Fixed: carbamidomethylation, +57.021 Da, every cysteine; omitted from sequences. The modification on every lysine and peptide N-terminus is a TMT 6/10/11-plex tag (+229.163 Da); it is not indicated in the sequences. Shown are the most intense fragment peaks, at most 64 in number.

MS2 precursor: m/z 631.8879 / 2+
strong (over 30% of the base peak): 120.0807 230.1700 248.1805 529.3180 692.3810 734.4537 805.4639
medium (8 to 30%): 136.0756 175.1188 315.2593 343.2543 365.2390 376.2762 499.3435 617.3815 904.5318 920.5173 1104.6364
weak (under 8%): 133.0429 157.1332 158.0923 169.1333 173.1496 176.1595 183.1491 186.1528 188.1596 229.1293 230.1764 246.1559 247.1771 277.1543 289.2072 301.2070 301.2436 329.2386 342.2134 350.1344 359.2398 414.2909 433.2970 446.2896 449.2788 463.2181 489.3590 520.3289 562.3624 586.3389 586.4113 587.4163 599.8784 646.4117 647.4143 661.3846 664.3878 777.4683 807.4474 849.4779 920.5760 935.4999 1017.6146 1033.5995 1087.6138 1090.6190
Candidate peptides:
  LADYLVLAR	high, 99%
Modifications: only the fixed ones; Formula: C56[13C]4H100N13[15N]O15; Precursor mass error: +1.2 ppm; Matched intensity: 52%; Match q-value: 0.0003; Source protein: Long-chain-fatty-acid--CoA ligase ACSBG1 (Acsbg1, Q924N5); Organism: Rattus norvegicus; Observed mass: 1261.761 Da; Order not shown by the fragments: none
Explained peaks: immonium Y 136.08, y1-NH3 158.09, y1 175.12, y2-NH3 229.13, cleaved tag 230.17, y2 246.16, a1 315.26, y3-NH3 342.21, b1 343.25, int ADY 350.13, y3 359.24, b2 414.29, int ADYL 463.22, b3 529.32, a4 664.39, b4 692.38, y6 734.45, a5 777.47, b5 805.46, y7 849.48, b6 904.53, y8 920.52, b7 1017.61
Probable second peptide in the scan: VLGFCQLNLPSGK [z=3] - y1 376.28, y2 433.30, b3 499.34, y3 520.33, y4 617.38, b4 646.41

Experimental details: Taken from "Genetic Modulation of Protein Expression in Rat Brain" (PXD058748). Sample species: Rattus norvegicus. Experimental condition: material: whole brain. Proteins were proteolysed with trypsin. Acquisition: HCD on Orbitrap Fusion.